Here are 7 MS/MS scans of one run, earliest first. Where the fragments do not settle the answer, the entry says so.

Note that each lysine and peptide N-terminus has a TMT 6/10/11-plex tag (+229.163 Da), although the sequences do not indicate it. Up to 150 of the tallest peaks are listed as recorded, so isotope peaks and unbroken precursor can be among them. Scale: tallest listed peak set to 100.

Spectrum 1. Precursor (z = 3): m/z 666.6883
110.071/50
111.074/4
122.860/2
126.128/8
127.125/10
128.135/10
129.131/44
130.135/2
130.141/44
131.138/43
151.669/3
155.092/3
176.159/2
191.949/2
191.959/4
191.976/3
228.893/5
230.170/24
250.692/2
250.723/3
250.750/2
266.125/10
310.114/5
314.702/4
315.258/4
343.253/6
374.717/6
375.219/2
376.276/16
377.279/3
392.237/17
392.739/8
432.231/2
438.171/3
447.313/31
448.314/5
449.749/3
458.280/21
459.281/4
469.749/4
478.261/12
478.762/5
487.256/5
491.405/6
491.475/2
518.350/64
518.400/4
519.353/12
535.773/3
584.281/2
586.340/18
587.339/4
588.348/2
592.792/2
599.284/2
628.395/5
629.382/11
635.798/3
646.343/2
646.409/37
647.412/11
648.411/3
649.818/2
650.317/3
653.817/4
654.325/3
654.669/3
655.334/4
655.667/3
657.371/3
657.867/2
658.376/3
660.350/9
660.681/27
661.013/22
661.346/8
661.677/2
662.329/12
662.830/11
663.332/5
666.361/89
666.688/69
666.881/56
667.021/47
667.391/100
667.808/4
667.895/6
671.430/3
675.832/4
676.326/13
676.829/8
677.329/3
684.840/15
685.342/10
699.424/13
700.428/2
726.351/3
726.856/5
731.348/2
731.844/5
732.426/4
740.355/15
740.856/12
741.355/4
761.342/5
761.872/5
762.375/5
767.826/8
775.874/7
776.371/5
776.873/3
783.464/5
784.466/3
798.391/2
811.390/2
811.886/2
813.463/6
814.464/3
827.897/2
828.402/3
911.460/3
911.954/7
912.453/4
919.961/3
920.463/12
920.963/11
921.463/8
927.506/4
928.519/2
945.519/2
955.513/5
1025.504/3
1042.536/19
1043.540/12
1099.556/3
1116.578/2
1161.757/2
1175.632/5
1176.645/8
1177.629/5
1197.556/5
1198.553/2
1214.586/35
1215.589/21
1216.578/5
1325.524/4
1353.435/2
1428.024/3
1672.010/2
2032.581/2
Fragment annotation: y1 at 376.276, y2 at 447.313, y3 at 518.350, y4 at 646.409, y5 at 783.464, y5²⁺ at 392.237, y6²⁺ at 449.749, y7 at 955.513, y7²⁺ at 478.261, y8²⁺ at 535.773, y9²⁺ at 592.792, y10²⁺ at 649.818, y13²⁺ at 827.897, b1 at 343.253, b2 at 458.280, b3 at 586.340, b4 at 699.424, b5 at 813.463, b6 at 927.506, b7 at 1042.536, b8 at 1099.556, b9 at 1214.586, b10²⁺ at 676.326, b11²⁺ at 740.355, b12²⁺ at 775.874, b13²⁺ at 811.390, y4-H2O at 628.395, y4-NH3 at 629.382, y7-NH3²⁺ at 469.749, y9-NH3²⁺ at 584.281, y12-NH3²⁺ at 761.872, b7-NH3 at 1025.504, b9-NH3 at 1197.556, b11-H2O²⁺ at 731.348, b11-NH3²⁺ at 731.844, a1 at 315.258, a4 at 671.430, prec-H2O³⁺ at 660.350, prec-NH3³⁺ at 660.681, int(HQ) at 266.125, int(GDH) at 310.114, int(GDHQ) at 438.171, imm(H) at 110.071, tag ion at 230.170, tag reporter at 126.128, tag reporter at 127.125, tag reporter at 128.135, tag reporter at 129.131, tag reporter at 130.135, tag reporter at 130.141, tag reporter at 131.138, imm(H)+i at 111.074, y1+i at 377.279, y5²⁺+i at 392.739, y2+i at 448.314, b2+i at 459.281, y7²⁺+i at 478.762, y3+i at 519.353, b3+i at 587.339, b3+2i at 588.348, y4+i at 647.412, y4+2i at 648.411, y10²⁺+i at 650.317, prec-NH3³⁺+i at 661.013, prec-NH3³⁺+2i at 661.346, prec-NH3³⁺+3i at 661.677, b10²⁺+i at 676.829, b10²⁺+2i at 677.329, b4+i at 700.428, b11²⁺+i at 740.856, b11²⁺+2i at 741.355, y12-NH3²⁺+i at 762.375, b12²⁺+i at 776.371, b12²⁺+2i at 776.873, y5+i at 784.466, b13²⁺+i at 811.886, b5+i at 814.464, y13²⁺+i at 828.402, b7+i at 1043.540, b9-NH3+i at 1198.553, b9+i at 1215.589
Ranked matches:
#1 IDQINNDGDHQAAK isolated at M+1: 0.99
Molecular formula: C78[13C]8H139N23[15N]2O29; Backbone bonds with an ion: 13 of 13

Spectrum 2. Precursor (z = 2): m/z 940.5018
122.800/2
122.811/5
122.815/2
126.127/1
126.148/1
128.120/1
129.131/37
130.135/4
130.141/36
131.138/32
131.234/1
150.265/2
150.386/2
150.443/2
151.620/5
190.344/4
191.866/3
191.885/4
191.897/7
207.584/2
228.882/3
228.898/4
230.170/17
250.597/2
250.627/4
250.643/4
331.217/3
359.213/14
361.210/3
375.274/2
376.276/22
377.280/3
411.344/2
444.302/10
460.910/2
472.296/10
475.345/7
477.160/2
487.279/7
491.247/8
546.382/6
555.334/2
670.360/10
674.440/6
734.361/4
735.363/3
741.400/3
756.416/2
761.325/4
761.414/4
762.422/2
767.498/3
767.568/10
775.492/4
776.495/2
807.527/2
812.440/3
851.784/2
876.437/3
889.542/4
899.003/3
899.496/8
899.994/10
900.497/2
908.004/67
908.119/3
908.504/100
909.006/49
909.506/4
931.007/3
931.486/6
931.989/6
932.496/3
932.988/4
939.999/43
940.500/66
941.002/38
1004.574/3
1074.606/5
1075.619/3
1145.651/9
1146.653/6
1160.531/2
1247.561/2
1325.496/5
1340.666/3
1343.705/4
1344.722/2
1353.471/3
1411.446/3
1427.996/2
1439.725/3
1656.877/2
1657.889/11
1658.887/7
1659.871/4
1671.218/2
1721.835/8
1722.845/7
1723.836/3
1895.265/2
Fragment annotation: y1 at 376.276, y2 at 475.345, y3 at 546.382, y5 at 674.440, y6 at 775.492, y9 at 1074.606, y10 at 1145.651, b1 at 359.213, b2 at 472.296, b4 at 734.361, b6 at 876.437, y12-CH4SO at 1343.705, b3-CH4SO at 555.334, b4-CH4SO at 670.360, b5-CH4SO at 741.400, b6-CH4SO at 812.440, b12-CH4SO at 1340.666, a1 at 331.217, a2 at 444.302, prec-CH4SO²⁺ at 908.004, prec-H2O²⁺ at 931.007, prec-NH3²⁺ at 931.486, prec²⁺ at 939.999, tag ion at 230.170, tag reporter at 126.127, tag reporter at 129.131, tag reporter at 130.135, tag reporter at 130.141, tag reporter at 131.138, y1+i at 377.280, b4+i at 735.363, y6+i at 776.495, prec-CH4SO²⁺+i at 908.504, prec-CH4SO²⁺+2i at 909.006, prec-CH4SO²⁺+3i at 909.506, prec-NH3²⁺+i at 931.989, prec-NH3²⁺+2i at 932.496, prec²⁺+i at 940.500, prec²⁺+2i at 941.002, y10+i at 1146.653
Ranked matches:
#1 EIM(+15.99)DAANNTGAAVK isolated at M+1: 0.99
Molecular formula: C73[13C]8H137N19[15N]2O27S; Backbone bonds with an ion: 10 of 13

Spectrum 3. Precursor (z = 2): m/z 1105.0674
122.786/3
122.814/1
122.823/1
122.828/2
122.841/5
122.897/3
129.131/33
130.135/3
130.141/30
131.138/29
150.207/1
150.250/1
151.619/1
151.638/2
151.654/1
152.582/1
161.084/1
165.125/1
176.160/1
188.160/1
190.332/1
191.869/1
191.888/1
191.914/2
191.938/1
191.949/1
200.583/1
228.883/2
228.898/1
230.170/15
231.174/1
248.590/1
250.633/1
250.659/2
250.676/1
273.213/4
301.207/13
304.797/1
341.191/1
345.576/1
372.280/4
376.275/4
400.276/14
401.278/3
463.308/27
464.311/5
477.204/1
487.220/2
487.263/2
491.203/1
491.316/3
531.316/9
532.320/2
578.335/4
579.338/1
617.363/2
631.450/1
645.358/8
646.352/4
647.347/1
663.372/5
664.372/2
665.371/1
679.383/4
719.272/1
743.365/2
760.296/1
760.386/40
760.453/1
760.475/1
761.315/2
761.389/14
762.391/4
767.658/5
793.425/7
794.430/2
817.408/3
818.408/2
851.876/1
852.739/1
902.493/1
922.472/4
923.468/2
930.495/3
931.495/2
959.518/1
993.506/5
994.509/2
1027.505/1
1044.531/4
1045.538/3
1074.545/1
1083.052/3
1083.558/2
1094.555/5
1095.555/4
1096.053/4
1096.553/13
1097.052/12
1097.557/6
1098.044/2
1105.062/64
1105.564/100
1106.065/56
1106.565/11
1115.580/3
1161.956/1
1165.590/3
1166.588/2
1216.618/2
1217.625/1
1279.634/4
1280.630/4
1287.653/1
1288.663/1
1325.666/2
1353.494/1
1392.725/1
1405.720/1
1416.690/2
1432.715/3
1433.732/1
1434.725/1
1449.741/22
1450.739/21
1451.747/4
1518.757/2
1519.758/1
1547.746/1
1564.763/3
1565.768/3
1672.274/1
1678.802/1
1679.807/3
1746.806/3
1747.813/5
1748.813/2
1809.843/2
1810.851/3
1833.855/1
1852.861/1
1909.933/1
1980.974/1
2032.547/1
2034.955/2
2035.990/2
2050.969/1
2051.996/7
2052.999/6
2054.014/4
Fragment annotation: y1 at 376.275, y2 at 463.308, y3 at 578.335, y4 at 679.383, y5 at 793.425, y6 at 922.472, y7 at 993.506, y8 at 1094.555, y9 at 1165.590, y10 at 1279.634, y11 at 1392.725, y12 at 1449.741, y13 at 1564.763, y14 at 1678.802, y15 at 1809.843, b1 at 301.207, b2 at 400.276, b3 at 531.316, b4 at 645.358, b5 at 760.386, b6 at 817.408, b7 at 930.495, b8 at 1044.531, b9 at 1115.580, b10 at 1216.618, b11 at 1287.653, b12 at 1416.690, b15 at 1746.806, b16 at 1833.855, y12-NH3 at 1432.715, y13-NH3 at 1547.746, b5-NH3 at 743.365, b8-NH3 at 1027.505, a1 at 273.213, a2 at 372.280, a4 at 617.363, a7 at 902.493, prec-NH3²⁺ at 1096.553, prec²⁺ at 1105.062, tag ion at 230.170, tag reporter at 129.131, tag reporter at 130.135, tag reporter at 130.141, tag reporter at 131.138, tag ion+i at 231.174, b2+i at 401.278, y2+i at 464.311, b3+i at 532.320, y3+i at 579.338, y5+i at 794.430, b6+i at 818.408, y6+i at 923.468, b7+i at 931.495, y7+i at 994.509, b8+i at 1045.538, y8+i at 1095.555, prec-NH3²⁺+i at 1097.052, prec-NH3²⁺+2i at 1097.557, prec²⁺+i at 1105.564, prec²⁺+2i at 1106.065, prec²⁺+3i at 1106.565, y9+i at 1166.588, b10+i at 1217.625, y10+i at 1280.630, b11+i at 1288.663, y12+i at 1450.739, y12+2i at 1451.747, y13+i at 1565.768, b15+i at 1747.813, b15+2i at 1748.813, y15+i at 1810.851
Ranked matches:
#1 AVMNN(+0.98)GINATAENTDSK: 0.99
Molecular formula: C85[13C]8H155N23[15N]2O34S; Backbone bonds with an ion: 16 of 16

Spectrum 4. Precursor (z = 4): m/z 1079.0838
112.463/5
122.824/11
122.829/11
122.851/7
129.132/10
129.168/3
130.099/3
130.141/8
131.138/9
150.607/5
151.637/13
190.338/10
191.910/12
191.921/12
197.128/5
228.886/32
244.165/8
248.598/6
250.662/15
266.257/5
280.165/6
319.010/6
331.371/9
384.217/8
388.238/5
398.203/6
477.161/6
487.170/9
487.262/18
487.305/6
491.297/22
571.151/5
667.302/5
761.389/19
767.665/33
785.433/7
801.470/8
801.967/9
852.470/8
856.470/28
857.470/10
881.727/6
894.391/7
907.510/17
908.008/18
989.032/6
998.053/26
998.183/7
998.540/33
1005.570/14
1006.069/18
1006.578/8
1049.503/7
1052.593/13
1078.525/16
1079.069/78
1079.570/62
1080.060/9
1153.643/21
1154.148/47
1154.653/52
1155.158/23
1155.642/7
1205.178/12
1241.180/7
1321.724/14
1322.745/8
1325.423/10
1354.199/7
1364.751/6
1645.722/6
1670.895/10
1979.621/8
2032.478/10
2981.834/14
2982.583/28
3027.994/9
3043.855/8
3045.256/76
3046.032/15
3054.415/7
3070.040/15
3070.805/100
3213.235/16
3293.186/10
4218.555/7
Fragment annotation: y11²⁺ at 801.470, y13²⁺ at 907.510, y15²⁺ at 1005.570, y18²⁺ at 1154.148, y25³⁺ at 998.183, b2 at 388.238, b7 at 785.433, b8 at 856.470, b10 at 1052.593, b11 at 1153.643, b13 at 1321.724, tag reporter at 129.132, tag reporter at 130.141, tag reporter at 131.138, y11²⁺+i at 801.967, b8+i at 857.470, y13²⁺+i at 908.008, y15²⁺+i at 1006.069, y15²⁺+2i at 1006.578, y18²⁺+i at 1154.653, y18²⁺+2i at 1155.158
Ranked matches:
#1 ASPAAASAPVTPAPEN(+0.98)TAATPVTPVPDKPQADEGTAVK: 0.70
#2 ASPAAASAPVTPAPENTAATPVTPVPDKPQADEGTAVK isolated at M+1: 0.20

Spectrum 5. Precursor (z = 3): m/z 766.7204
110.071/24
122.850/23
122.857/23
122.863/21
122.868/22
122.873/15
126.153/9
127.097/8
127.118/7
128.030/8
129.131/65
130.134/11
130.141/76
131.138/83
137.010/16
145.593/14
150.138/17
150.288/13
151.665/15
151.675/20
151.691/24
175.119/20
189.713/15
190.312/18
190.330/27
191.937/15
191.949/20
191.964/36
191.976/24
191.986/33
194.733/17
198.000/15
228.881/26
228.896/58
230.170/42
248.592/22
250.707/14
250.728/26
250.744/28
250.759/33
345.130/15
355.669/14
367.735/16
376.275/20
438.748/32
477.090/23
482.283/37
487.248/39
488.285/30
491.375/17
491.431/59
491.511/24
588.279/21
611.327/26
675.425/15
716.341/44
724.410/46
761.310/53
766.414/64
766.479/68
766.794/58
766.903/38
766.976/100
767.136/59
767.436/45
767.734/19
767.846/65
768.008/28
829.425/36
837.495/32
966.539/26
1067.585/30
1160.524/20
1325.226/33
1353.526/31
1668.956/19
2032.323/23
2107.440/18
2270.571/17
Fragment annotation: y1 at 175.119, y4 at 482.283, y5 at 611.327, y6 at 724.410, y7 at 837.495, y8 at 966.539, y9 at 1067.585, b3 at 588.279, b4 at 716.341, b5 at 829.425, b8 at 1160.524, imm(H) at 110.071, tag ion at 230.170, tag reporter at 129.131, tag reporter at 130.134, tag reporter at 130.141, tag reporter at 131.138
Ranked matches:
#1 NDEQIN(+0.98)SEATEILEGHLR: 0.85
Molecular formula: C93[13C]4H157N26[15N]O37; Backbone bonds with an ion: 11 of 17

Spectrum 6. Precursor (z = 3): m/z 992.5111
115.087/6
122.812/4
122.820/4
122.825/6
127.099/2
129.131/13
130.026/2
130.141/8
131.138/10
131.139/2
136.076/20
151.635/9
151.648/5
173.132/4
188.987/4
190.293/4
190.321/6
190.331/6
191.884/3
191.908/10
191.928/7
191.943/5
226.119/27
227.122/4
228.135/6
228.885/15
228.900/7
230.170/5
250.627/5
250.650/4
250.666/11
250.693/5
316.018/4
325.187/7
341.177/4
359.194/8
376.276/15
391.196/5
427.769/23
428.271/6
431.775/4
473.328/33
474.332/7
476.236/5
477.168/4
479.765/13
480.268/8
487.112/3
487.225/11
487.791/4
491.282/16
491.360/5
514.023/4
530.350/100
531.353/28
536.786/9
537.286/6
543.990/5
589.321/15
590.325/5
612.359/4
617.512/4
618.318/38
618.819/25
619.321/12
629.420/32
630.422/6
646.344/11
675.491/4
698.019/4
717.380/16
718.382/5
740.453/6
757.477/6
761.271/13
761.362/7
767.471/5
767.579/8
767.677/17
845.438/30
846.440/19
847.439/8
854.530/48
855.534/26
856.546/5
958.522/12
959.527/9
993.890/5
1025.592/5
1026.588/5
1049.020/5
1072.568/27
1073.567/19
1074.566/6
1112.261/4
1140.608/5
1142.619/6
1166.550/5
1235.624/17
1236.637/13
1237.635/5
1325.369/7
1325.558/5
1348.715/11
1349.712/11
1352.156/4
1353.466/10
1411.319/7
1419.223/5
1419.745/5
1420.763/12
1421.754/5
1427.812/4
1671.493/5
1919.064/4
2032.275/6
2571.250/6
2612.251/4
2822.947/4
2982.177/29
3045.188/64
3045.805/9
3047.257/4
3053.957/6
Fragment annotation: y1 at 376.276, y2 at 473.328, y3 at 530.350, y4 at 629.420, y5 at 757.477, y6 at 854.530, y6²⁺ at 427.769, y8 at 1025.592, y9 at 1140.608, b2 at 476.236, b3 at 589.321, b4 at 646.344, b5 at 717.380, b6 at 845.438, b7 at 958.522, b8 at 1072.568, b9 at 1235.624, b10 at 1348.715, b11 at 1419.745, y5-NH3 at 740.453, int(PQ) at 226.119, int(LN) at 228.135, int(PQV) at 325.187, int(LNY) at 391.196, imm(Y) at 136.076, tag ion at 230.170, tag reporter at 129.131, tag reporter at 130.141, tag reporter at 131.138, tag reporter at 131.139, int(PQ)+i at 227.122, y6²⁺+i at 428.271, y2+i at 474.332, y3+i at 531.353, b3+i at 590.325, y4+i at 630.422, b5+i at 718.382, b6+i at 846.440, b6+2i at 847.439, y6+i at 855.534, b7+i at 959.527, y8+i at 1026.588, b8+i at 1073.567, b8+2i at 1074.566, b9+i at 1236.637, b9+2i at 1237.635, b10+i at 1349.712
Ranked matches:
#1 DMIGAQLNYLATADEN(+0.98)GNPQVGPK: 0.90
Molecular formula: C123[13C]8H209N31[15N]2O43S; Backbone bonds with an ion: 18 of 23

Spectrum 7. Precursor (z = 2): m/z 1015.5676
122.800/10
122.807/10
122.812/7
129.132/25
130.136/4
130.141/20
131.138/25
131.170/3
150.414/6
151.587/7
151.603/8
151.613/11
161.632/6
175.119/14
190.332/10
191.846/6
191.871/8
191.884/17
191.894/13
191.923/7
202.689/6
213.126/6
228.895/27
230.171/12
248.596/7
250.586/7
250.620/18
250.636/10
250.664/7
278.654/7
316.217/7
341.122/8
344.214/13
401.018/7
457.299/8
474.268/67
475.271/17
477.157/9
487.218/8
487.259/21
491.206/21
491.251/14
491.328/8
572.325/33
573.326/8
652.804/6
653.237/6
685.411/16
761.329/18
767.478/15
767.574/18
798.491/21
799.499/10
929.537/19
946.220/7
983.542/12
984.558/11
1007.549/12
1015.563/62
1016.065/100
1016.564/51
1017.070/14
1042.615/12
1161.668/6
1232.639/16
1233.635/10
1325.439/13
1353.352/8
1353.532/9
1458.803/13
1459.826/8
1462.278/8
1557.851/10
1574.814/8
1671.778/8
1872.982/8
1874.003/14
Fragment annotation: y1 at 175.119, y4 at 474.268, y12 at 1232.639, y14 at 1458.803, b1 at 344.214, b2 at 457.299, b3 at 572.325, b4 at 685.411, b5 at 798.491, b6 at 929.537, b7 at 1042.615, a1 at 316.217, prec²⁺ at 1015.563, tag ion at 230.171, tag reporter at 129.132, tag reporter at 130.136, tag reporter at 130.141, tag reporter at 131.138, y4+i at 475.271, b3+i at 573.326, b5+i at 799.499, prec²⁺+i at 1016.065, prec²⁺+2i at 1016.564, prec²⁺+3i at 1017.070, y12+i at 1233.635
Ranked matches:
#1 NIDLIMIGATGLN(+0.98)AVER: 0.90
Molecular formula: C85[13C]4H153N22[15N]O28S; Backbone bonds with an ion: 9 of 16

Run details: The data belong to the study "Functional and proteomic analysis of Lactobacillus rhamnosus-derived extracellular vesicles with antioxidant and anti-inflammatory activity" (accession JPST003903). Biological source: Lacticaseibacillus rhamnosus. Conditions of this sample: strain: BS-Pro-8 (KCTC 15876BP); material: bacterial vesicles (extracellular vesicles and cell-derived vesicles, pooled); method: TMT 6-plex, nano-LC C18, Orbitrap Exploris 480; tmt channels: extracellular vesicles and cell-derived vesicles. The proteins had been digested by trypsin. MS/MS fragmentation: HCD.